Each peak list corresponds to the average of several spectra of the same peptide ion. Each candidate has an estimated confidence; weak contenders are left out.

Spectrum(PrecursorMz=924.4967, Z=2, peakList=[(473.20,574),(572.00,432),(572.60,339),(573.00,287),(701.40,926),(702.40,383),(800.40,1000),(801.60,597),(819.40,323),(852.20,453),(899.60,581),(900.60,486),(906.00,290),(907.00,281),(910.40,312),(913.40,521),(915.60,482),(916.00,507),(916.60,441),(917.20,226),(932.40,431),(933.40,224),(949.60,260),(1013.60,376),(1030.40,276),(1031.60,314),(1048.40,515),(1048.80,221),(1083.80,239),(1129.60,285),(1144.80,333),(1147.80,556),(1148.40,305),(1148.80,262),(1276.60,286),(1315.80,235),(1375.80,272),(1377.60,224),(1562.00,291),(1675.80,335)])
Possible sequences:
1. YSNTAVEALVVEVNAIR	very likely
Modifications: none
Monoisotopic mass: 1846.9789 Da
Bonds covered: 6 of 16
Order not shown by the fragments: Y1-E7, A8-L9, N14-R17
Identified fragments: [(800.40, "y7"), (701.40, "y6"), (801.60, "y7 M+1"), (899.60, "y8"), (473.20, "y4"), (1147.80, "b11"), (1048.40, "b10"), (915.60, "precursor-H2O++"), (702.40, "y6 M+1"), (572.60, "y5"), (1276.60, "b12"), (1129.60, "b11-H2O"), (1030.40, "b10-H2O"), (1375.80, "b13"), (949.60, "b9"), (1083.80, "y10")]

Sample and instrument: Taxon: Danio rerio. The fragmentation method was CID. MS2 resolution: low (0.5 m/z tolerance).